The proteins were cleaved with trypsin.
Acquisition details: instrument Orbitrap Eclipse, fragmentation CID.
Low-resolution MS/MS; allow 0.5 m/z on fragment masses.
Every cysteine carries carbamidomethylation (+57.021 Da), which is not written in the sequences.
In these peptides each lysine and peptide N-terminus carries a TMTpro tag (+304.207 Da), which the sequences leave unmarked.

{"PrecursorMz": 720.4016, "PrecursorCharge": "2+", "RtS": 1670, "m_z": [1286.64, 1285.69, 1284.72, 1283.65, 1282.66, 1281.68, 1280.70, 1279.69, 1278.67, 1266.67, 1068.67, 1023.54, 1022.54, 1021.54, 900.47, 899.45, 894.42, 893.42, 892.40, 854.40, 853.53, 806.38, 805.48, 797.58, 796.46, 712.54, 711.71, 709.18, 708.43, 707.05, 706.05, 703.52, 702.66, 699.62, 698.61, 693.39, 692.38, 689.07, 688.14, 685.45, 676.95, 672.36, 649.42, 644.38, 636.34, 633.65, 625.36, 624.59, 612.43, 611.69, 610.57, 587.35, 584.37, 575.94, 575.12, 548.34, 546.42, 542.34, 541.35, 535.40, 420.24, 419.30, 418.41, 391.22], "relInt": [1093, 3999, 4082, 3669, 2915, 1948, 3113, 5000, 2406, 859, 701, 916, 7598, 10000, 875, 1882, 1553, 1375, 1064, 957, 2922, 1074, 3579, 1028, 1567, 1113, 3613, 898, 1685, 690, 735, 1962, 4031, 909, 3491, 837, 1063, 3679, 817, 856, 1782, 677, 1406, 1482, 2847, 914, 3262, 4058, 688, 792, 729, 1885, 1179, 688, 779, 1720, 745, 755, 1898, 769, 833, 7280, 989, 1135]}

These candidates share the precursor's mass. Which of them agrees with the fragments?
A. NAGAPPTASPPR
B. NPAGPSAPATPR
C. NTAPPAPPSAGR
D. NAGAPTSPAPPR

Answer: B
Matched b and y fragment ions: 3 for A, 10 for B, 4 for C and 4 for D.

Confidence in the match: 0.99
Ion assignments: y11 (1021.54), y11 M+1 (1022.54), b1 (419.30), prec-18(2+) (711.71), y9 (853.53), y5 (541.35), b3 (587.35), b7 (899.45), y8 (796.46), b4 (644.38), a1 (391.22), y8 M+1 (797.58), y9 M+1 (854.40), b7 M+1 (900.47), b1 M+1 (420.24), y5 M+1 (542.34), y6 (612.43)